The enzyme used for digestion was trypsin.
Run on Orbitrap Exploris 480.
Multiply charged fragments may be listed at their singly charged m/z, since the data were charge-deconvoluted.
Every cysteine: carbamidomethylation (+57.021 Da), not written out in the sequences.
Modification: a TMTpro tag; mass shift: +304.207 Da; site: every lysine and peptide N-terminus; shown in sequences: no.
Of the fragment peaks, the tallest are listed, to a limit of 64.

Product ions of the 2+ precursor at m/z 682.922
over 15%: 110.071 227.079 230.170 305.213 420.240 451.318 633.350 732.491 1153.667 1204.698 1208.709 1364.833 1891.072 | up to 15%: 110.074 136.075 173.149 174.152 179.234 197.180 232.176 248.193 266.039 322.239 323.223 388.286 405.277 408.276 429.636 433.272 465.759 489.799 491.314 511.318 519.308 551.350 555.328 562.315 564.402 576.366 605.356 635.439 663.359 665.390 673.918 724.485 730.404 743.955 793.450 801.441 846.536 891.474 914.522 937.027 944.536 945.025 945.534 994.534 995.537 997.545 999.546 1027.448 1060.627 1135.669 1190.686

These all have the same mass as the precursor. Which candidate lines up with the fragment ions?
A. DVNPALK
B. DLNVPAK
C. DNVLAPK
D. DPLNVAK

The answer is DVNPALK, option A. Matched b and y ions per candidate: 11 for A, 3 for B, 5 for C and 3 for D.

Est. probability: 99%
Peak annotations: y1+ (451.318), y2+ (564.402), y3+ (635.439), y4+ (732.491), y5+ (846.536), b1+ (420.240), b2+ (519.308), b3+ (633.350), b4+ (730.404), b5+ (801.441), b6+ (914.522), a2+ (491.314), a3+ (605.356), prec-H2O++ (673.918), prec+ (1364.833), whole tag (305.213)